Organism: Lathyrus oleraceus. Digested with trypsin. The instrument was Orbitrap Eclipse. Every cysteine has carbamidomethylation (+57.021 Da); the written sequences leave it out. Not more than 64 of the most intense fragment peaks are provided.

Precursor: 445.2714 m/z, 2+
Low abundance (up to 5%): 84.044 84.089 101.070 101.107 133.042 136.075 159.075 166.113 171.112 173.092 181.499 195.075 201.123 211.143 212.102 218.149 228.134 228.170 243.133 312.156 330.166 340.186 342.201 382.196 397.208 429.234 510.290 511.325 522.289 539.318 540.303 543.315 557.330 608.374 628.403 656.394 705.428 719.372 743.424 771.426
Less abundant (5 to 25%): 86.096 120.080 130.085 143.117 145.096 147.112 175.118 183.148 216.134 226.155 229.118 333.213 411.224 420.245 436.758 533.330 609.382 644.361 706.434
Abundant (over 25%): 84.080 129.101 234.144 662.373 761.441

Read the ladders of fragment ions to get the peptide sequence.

Neutral mass 888.528 Da (precursor m/z 445.2714, 2+).

y-ion series, C-terminus onward, starting at 19.018 (water plus a proton):
y1 147.112: +128.094 = K
y2 234.144: +87.032 = S
y3 333.213: +99.069 = V
y4 420.245: +87.032 = S
y5 533.330: +113.085 = L/I
y6 662.373: +129.043 = E
y7 761.441: +99.068 = V
Whole peptide (MH+) minus the last y ion: 128.09 = K

Beginning at a proton (1.007), read the b ions from the N-terminus:
b2 228.170: +227.163 = possibly K + V (order not shown)
b? 557.330: +329.160 = unidentified residues
b? 656.394: +99.064 = V
b? 743.424: +87.030 = S
From the final b ion to the whole peptide (MH+ minus water): 128.10 = K

Record: peptide KVELSVSK, matched; mass 888.528 Da, calculated. The masses do not tell L from I, so that choice is not read from the ladders.

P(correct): 0.99
Fragment annotation:
| m/z | ion |
|---|---|
| 84.08 | immonium K-NH3 |
| 129.10 | y_1-H2O+ |
| 662.37 | y_6+ |
| 761.44 | y_7+ |
| 234.14 | y_2+ |
| 147.11 | y_1+ |
| 436.76 | prec-NH3++ |
| 130.09 | y_1-NH3+ |
| 533.33 | y_5+ |
| 420.25 | y_4+ |
| 86.10 | immonium L/I |
| 216.13 | y_2-H2O+ |
| 333.21 | y_3+ |
| 644.36 | y_6-H2O+ |
| 211.14 | b_2-NH3+ |
| 84.04 | immonium E-H2O |
| 312.16 | int(ELS-H2O) |
| 429.23 | int(VELS) |
| 330.17 | int(ELS) |
| 101.11 | a_1+ |
| 743.42 | b_7+ |
| 342.20 | int(VEL) |
| 540.30 | b_5-NH3+ |
| 228.17 | b_2+ |
| 557.33 | b_5+ |
| 656.39 | b_6+ |
| 340.19 | b_3-NH3+ |
| 628.40 | a_6+ |
| 539.32 | b_5-H2O+ |